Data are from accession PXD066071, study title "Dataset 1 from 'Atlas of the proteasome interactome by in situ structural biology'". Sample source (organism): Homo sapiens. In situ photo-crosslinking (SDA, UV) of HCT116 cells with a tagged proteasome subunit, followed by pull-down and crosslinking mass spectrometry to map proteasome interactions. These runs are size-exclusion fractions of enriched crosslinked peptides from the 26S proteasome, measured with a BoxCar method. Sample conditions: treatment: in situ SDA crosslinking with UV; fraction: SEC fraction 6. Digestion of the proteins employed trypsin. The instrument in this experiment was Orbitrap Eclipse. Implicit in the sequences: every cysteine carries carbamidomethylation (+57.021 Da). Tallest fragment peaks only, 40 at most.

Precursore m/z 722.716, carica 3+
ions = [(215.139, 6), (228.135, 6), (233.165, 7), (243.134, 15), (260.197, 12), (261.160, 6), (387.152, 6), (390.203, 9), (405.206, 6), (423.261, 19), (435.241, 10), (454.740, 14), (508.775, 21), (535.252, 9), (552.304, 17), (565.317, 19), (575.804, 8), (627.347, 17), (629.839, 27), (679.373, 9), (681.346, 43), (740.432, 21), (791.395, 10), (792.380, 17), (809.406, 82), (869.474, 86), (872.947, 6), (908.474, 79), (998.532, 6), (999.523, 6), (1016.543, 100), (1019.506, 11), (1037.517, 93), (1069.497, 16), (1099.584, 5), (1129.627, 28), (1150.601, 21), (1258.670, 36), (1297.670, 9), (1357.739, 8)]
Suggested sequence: KLQQELEFLEVQEEYIK (confidence 99%)
Elemental formula: C99H156N22O32 | Monoisotopic mass: 2165.1256 Da | Explained intensity: 95% | Bonds covered: 11 of 16 | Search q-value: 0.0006 | Protein: 26S proteasome regulatory subunit 6B (PSMC4, P43686) | Position in protein: 46-62 | Organism: Homo sapiens | Observed mass: 2165.126 Da | Residues whose order the peaks leave open: K1-E5, I16-K17
Ions assigned: 260.20: y2, 423.26: y3, 552.30: y4, 681.35: y5, 809.41: y6, 405.21: y6^2+, 908.47: y7, 454.74: y7^2+, 1037.52: y8, 1150.60: y9, 575.80: y9^2+, 1297.67: y10, 627.35: b5, 740.43: b6, 869.47: b7, 435.24: b7^2+, 1016.54: b8, 508.78: b8^2+, 1129.63: b9, 565.32: b9^2+, 1258.67: b10, 629.84: b10^2+, 1357.74: b11, 679.37: b11^2+, 791.40: y6-18, 792.38: y6-17, 998.53: b8-18, 999.52: b8-17, 215.14: int EL-28, 228.14: int VQ, 233.17: int FL-28, 243.13: int EL, 261.16: int FL, 387.15: int QEE, 390.20: int LEF